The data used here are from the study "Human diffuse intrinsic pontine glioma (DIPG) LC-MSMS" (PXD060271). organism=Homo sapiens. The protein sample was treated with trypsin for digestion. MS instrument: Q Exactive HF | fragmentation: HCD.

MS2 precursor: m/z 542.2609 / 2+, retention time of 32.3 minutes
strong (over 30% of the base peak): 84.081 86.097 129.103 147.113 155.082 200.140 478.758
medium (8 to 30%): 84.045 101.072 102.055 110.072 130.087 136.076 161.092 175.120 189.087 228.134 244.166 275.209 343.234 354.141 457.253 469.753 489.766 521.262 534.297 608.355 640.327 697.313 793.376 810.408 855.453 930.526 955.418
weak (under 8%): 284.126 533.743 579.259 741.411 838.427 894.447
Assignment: KSEC[+71.0371]FSSPK (long shot, 35%)
Peak assignments: 84.045 [E-H2O immonium], 84.081 [K-NH3 immonium], 102.055 [E immonium], 129.103 [y1-H2O+], 130.087 [y1-NH3+], 147.113 [y1+], 244.166 [y2+], 533.743 [precursor-NH3++], 955.418 [y8+]